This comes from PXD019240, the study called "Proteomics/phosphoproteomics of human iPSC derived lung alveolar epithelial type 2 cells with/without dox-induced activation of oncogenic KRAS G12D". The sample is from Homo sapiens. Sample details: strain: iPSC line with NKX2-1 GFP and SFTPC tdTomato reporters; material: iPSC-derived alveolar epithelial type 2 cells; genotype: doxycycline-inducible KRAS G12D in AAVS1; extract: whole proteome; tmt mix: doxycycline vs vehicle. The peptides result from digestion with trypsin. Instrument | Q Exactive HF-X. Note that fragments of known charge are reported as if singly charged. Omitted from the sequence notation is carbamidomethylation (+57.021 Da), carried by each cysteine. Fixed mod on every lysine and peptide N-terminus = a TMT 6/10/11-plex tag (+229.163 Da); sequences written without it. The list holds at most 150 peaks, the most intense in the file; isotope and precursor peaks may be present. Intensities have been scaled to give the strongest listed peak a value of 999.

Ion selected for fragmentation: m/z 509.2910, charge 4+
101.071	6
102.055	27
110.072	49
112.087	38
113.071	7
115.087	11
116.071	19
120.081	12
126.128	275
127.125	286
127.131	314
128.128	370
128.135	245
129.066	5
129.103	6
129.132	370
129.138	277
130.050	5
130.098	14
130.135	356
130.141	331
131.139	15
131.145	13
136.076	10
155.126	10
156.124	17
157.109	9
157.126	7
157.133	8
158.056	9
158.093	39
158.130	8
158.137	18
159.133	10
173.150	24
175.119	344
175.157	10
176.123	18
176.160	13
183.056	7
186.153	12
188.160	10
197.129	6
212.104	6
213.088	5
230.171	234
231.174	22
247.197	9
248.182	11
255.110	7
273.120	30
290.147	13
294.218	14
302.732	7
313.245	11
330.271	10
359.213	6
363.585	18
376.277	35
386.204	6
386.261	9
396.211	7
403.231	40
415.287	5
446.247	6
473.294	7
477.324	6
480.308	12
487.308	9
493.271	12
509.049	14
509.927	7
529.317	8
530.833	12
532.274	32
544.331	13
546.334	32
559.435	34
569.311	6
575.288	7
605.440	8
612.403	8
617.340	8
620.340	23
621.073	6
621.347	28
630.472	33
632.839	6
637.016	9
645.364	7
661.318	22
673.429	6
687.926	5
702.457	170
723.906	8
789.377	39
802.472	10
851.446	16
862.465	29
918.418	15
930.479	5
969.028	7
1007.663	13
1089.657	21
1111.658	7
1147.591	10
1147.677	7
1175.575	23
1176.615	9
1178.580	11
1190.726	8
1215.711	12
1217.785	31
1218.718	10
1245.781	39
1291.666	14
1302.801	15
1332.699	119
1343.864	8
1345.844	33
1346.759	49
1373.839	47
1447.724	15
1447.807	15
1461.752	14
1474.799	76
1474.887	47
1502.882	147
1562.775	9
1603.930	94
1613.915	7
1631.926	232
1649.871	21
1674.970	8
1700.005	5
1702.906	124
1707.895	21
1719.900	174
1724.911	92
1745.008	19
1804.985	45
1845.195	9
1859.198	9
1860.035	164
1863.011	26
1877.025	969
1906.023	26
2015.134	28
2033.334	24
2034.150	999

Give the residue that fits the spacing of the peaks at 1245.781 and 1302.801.
The spacing comes out at 57.020. That corresponds to glycine (G), residue mass 57.021.

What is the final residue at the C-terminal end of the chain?
Residue: arginine (R).

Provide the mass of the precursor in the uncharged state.
2033.135 Da. Working: subtract the proton mass 1.00728 from the m/z, then multiply by 4.

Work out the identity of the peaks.
175.119	y1 +R
290.147	y2 +D
403.231	y3 +I
532.274	y4 +E
661.318	y5 +E
789.377	y7 +GA
918.418	y8 +E
1332.699	y10 +GK
1447.724	y11 +D
294.218	b1^2+ +K
702.457	b2 +D
1245.781	b5 +GKE
1302.801	b6 +G
1373.839	b7 +A
1502.882	b8 +E
1631.926	b9 +E
1745.008	b10 +I
1860.035	b11 +D
157.109	y1-H2O
158.093	y1-NH3
273.120	y2-NH3
386.204	y3-NH3
1613.915	b9-H2O
559.435	a1
1217.785	a5
1345.844	a7
1474.887	a8
1603.930	a9
2034.150	precursor
544.331	int GKE
102.055	E immonium
112.087	R-NH3 immonium
230.171	intact tag
126.128	reporter ion
127.125	reporter ion
127.131	reporter ion
128.128	reporter ion
128.135	reporter ion
129.132	reporter ion
129.138	reporter ion
130.135	reporter ion
130.141	reporter ion
131.139	reporter ion
131.145	reporter ion
176.123	y1 M+1
231.174	intact tag M+1

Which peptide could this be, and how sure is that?
KDGKEGAEEIDR
Conf.: 99%

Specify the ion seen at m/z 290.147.
The identity of the m/z 290.147 peak is y2: the last 2 residues (DR), charge 1+.